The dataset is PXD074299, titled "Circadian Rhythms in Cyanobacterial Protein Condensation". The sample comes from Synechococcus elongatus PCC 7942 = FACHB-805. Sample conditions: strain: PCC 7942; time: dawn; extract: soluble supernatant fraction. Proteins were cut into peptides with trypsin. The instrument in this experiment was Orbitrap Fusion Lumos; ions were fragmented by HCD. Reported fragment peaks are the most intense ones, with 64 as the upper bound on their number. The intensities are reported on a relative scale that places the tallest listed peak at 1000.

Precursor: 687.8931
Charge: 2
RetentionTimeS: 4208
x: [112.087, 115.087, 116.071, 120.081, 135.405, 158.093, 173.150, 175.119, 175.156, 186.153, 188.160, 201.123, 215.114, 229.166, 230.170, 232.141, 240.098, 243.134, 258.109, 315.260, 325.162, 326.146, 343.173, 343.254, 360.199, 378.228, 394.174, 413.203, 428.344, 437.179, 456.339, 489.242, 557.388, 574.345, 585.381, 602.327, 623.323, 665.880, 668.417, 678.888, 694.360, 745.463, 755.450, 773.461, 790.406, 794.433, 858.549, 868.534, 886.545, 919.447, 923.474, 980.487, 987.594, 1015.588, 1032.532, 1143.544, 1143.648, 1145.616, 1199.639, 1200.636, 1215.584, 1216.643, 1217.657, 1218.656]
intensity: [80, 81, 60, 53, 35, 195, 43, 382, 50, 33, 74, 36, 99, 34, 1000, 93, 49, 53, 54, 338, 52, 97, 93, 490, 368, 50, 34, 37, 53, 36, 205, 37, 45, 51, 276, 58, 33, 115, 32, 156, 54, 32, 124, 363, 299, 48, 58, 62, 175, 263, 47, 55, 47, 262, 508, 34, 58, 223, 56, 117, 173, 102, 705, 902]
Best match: (tmt)-LLETSLEQGR (prob. 99%)
PTMs: a TMT 6/10/11-plex tag on the N-terminus | Monoisotopic mass: 1373.7717 Da | Precursor error: -0.1 ppm | Share of listed intensity explained: 65% | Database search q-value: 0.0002 | From protein: Probable anion transporting ATPase (Synpcc7942_2085, Q31LF4) | Species: Synechococcus elongatus | Measured neutral mass: 1373.772 Da
Fragment annotation: 112.09 -> imm R-NH3 | 158.09 -> y1-NH3 | 175.12 -> y1 | 201.12 -> internal SL | 215.11 -> y2-NH3 | 230.17 -> whole tag | 232.14 -> y2 | 240.10 -> internal EQ-H2O | 243.13 -> internal LE | 258.11 -> internal EQ | 315.26 -> a1 | 343.17 -> y3-NH3 | 343.25 -> b1 | 360.20 -> y3 | 428.34 -> a2 | 456.34 -> b2 | 489.24 -> y4 | 557.39 -> a3 | 585.38 -> b3 | 602.33 -> y5 | 668.42 -> b4-H2O | 678.89 -> parent-H2O^2 | 745.46 -> a5 | 755.45 -> b5-H2O | 773.46 -> b5 | 790.41 -> y7 | 858.55 -> a6 | 868.53 -> b6-H2O | 886.55 -> b6 | 919.45 -> y8 | 987.59 -> a7 | 1015.59 -> b7 | 1032.53 -> y9 | 1143.65 -> b8